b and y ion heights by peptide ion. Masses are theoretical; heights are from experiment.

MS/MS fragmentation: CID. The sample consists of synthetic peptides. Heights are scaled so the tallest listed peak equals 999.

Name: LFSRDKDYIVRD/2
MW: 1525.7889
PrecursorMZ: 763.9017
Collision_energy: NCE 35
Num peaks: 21
348.192 10 b3
389.214 20 y3
502.298 30 y4
504.293 70 b4
513.256 10 b8²⁺
569.798 20 b9²⁺
590.309 40 y9²⁺
619.320 220 b5
633.826 50 y10²⁺
665.362 999 y5
697.383 769 b11²⁺
707.360 380 y11²⁺
747.415 260 b6
780.389 80 y6
862.442 749 b7
908.484 180 y7
1023.511 40 y8
1025.505 50 b8
1138.589 40 b9
1237.658 50 b10
1266.644 20 y10

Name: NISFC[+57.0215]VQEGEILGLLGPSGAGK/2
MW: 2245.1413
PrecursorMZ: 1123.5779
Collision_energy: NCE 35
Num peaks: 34
332.193 20 y4
419.225 20 y5
516.278 200 y6
573.299 849 y7
622.265 30 b5
686.383 470 y8
721.334 80 b6
799.467 160 y9
849.392 80 b7
856.489 999 y10
892.964 20 y18²⁺
966.498 80 y19²⁺
969.573 500 y11
978.435 140 b8
1010.014 200 y20²⁺
1035.456 40 b9
1066.556 10 y21²⁺
1082.657 310 y12
1164.499 120 b10
1211.699 70 y13
1268.721 440 y14
1277.583 220 b11
1390.667 390 b12
1397.763 240 y15
1447.689 110 b13
1525.822 310 y16
1560.773 250 b14
1624.891 120 y17
1673.857 549 b15
1730.878 160 b16
1784.921 120 y18
1914.963 30 b18
1931.990 20 y19
1971.984 10 b19

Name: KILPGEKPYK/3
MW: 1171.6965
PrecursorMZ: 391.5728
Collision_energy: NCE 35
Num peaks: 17
147.113 90 y1
226.665 30 b4²⁺
268.166 70 y4²⁺
310.176 20 y2
355.270 120 b3
361.198 10 y6²⁺
407.229 260 y3
409.724 749 y7²⁺
466.266 719 y8²⁺
509.345 20 b5
513.803 220 b9²⁺
522.808 999 y9²⁺
535.324 40 y4
638.387 60 b6
664.366 10 y5
721.388 30 y6
818.441 170 y7

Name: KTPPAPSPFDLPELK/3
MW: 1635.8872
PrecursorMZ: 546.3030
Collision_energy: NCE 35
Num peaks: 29
212.631 20 b4²⁺
230.150 70 b2
243.650 10 y4²⁺
260.197 120 y2
296.676 50 b6²⁺
300.192 20 y5²⁺
340.192 160 b7²⁺
357.705 10 y6²⁺
389.239 50 y3
462.253 130 b9²⁺
479.766 999 y8²⁺
486.292 270 y4
495.293 440 b5
519.766 90 b10²⁺
523.282 20 y9²⁺
571.808 480 y10²⁺
576.308 120 b11²⁺
599.376 90 y5
607.327 20 y11²⁺
655.853 50 y12²⁺
679.377 569 b7
689.356 70 b13²⁺
704.380 250 y13²⁺
714.403 240 y6
745.898 330 b14²⁺
754.903 50 y14²⁺
861.472 120 y7
958.524 200 y8
1045.556 30 y9

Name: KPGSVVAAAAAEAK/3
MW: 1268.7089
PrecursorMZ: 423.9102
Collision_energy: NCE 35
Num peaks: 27
147.113 20 y1
218.150 240 y2
245.137 70 y5²⁺
280.656 240 y6²⁺
284.676 120 b6²⁺
316.174 320 y7²⁺
320.195 140 b7²⁺
347.193 170 y3
351.693 380 y8²⁺
355.713 470 b8²⁺
370.208 20 b4
391.232 659 b9²⁺
401.227 40 y9²⁺
418.230 490 y4
462.269 80 b11²⁺
469.277 140 b5
489.267 999 y5
526.790 80 b12²⁺
560.304 699 y6
562.309 100 b13²⁺
568.345 290 b6
571.314 20 y13²⁺
631.341 260 y7
639.382 260 b7
702.378 160 y8
710.420 190 b8
781.457 70 b9

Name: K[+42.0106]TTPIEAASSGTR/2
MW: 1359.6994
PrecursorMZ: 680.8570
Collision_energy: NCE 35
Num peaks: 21
272.160 190 b2
333.188 40 y3
373.208 300 b3
420.220 80 y4
494.757 30 y10²⁺
507.252 180 y5
545.280 220 y11²⁺
578.289 150 y6
583.345 60 b5
649.326 210 y7
712.388 40 b6
778.369 190 y8
783.425 40 b7
854.462 50 b8
891.453 30 y9
941.494 30 b9
988.506 999 y10
1028.526 20 b10
1089.553 410 y11
1186.595 10 b12
1190.601 30 y12

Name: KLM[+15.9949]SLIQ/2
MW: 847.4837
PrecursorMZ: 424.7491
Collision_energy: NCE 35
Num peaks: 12
147.076 330 y1
242.186 20 b2
260.160 140 y2
295.173 10 b5²⁺
351.715 50 b6²⁺
373.245 20 y3
389.222 180 b3
460.277 140 y4
476.254 20 b4
589.338 180 b5
607.312 20 y5
702.422 999 b6

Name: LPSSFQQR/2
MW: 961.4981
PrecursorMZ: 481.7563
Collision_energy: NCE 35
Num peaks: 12
175.119 10 y1
211.144 60 b2
289.656 10 y4²⁺
298.176 20 b3
303.178 20 y2
376.688 30 y6²⁺
425.214 999 y7²⁺
431.236 70 y3
578.305 60 y4
665.337 70 y5
752.369 240 y6
849.421 50 y7

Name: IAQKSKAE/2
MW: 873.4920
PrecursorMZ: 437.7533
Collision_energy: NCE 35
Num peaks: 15
148.060 90 y1
185.128 160 b2
219.098 110 y2
313.187 160 b3
345.693 280 y6²⁺
347.193 60 y3
364.227 280 b7²⁺
381.211 999 y7²⁺
441.282 20 b4
528.314 70 b5
562.320 390 y5
656.409 250 b6
690.378 360 y6
727.446 120 b7
761.415 160 y7

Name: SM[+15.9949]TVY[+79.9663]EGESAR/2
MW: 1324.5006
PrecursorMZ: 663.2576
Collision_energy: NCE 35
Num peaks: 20
235.075 190 b2
246.156 20 y2
333.188 130 y3
336.122 90 b3
435.191 90 b4
462.231 40 y4
495.700 10 y8²⁺
519.252 230 y5
546.224 130 y9²⁺
619.742 50 y10²⁺
648.295 190 y6
678.220 50 b5
807.263 40 b6
864.284 10 b7
891.324 999 y7
990.393 330 y8
993.327 60 b8
1080.359 10 b9
1091.441 769 y9
1151.396 30 b10

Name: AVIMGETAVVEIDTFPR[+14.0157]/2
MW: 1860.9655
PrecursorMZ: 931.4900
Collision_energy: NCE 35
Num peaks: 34
284.197 10 b3
286.187 170 y2
415.237 30 b4
433.256 160 y3
472.259 20 b5
534.303 160 y4
545.301 10 y9²⁺
580.819 30 y10²⁺
601.301 30 b6
631.343 100 y11²⁺
649.330 450 y5
702.349 180 b7
724.375 20 y13²⁺
762.414 430 y6
773.386 330 b8
789.895 70 y14²⁺
846.437 100 y15²⁺
872.455 709 b9
891.457 999 y7
895.971 90 y16²⁺
971.523 370 b10
990.525 859 y8
1089.594 579 y9
1100.566 290 b11
1160.631 280 y10
1213.650 370 b12
1261.679 140 y11
1328.677 160 b13
1390.721 30 y12
1429.724 190 b14
1447.743 130 y13
1576.793 170 b15
1673.845 40 b16
1691.867 10 y15